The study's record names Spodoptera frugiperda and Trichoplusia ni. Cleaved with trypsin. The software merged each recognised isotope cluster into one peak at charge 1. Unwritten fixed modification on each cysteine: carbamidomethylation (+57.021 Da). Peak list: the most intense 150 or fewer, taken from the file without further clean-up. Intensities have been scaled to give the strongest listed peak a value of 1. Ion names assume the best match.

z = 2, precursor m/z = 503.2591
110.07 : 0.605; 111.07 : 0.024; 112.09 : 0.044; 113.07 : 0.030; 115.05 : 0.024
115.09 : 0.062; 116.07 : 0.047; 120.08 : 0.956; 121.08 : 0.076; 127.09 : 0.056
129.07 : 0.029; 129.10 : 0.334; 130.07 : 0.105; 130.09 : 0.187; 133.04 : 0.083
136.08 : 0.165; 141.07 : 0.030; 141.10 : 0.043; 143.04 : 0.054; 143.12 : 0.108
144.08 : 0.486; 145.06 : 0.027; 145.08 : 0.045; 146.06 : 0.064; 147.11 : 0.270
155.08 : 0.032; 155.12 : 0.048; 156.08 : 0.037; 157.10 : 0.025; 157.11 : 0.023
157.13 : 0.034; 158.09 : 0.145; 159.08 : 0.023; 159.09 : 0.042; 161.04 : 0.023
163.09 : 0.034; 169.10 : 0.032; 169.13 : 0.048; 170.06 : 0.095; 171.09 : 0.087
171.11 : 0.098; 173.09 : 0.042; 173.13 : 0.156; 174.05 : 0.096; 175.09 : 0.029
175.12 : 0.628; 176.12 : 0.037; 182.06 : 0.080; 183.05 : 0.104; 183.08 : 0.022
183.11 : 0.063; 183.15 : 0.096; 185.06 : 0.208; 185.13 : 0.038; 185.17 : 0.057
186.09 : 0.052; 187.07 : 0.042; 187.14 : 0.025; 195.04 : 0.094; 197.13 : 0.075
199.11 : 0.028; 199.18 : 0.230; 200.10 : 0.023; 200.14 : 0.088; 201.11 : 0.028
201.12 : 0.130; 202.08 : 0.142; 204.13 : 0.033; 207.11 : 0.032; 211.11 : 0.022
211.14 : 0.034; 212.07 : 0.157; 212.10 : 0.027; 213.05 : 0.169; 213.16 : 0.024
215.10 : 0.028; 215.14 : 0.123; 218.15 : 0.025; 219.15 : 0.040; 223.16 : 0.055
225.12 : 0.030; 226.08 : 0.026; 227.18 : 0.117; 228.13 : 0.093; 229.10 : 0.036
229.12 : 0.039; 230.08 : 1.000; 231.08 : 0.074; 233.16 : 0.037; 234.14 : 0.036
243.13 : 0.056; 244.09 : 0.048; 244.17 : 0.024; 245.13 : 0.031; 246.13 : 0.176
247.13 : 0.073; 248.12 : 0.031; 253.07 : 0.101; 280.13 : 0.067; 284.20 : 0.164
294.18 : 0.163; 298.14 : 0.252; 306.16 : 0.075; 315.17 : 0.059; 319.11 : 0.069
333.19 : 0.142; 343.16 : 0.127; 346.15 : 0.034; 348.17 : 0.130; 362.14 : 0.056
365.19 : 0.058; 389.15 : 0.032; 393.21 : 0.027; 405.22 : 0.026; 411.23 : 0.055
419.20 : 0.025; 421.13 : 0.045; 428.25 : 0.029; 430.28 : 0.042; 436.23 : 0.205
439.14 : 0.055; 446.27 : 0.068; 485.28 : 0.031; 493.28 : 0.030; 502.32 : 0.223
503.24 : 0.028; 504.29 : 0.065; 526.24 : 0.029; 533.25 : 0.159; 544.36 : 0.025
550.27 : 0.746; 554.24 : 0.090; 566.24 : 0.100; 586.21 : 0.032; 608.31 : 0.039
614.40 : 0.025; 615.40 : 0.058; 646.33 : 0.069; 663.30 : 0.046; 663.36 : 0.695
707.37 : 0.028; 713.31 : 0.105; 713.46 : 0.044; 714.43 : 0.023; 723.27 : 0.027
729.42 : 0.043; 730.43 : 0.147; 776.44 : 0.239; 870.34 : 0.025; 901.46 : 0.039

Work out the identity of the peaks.
230.08 = b2; 550.27 = y4; 663.36 = y5; 175.12 = y1; 776.44 = y6; 436.23 = y3; 213.05 = b2-NH3; 533.25 = y4-NH3; 212.07 = b2-H2O; 158.09 = y1-NH3; 202.08 = a2; 348.17 = y2-NH3; 343.16 = b3; 231.08 = b2 iso1; 646.33 = y5-NH3; 315.17 = a3; 365.19 = y2; 112.09 = Imm-R-NH3; 159.09 = Imm-W; 176.12 = y1 iso1; 419.20 = y3-NH3; 157.11 = y1-H2O

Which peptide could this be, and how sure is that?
{"DNLLNAW(kyn)R": 0.90}

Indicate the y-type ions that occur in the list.
y1, y2, y3, y4, y5 and y6.

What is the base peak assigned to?
The peak at m/z 230.08 is b2: the first 2 residues (DN), charge 1+.

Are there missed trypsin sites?
No.

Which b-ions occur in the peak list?
b2 and b3.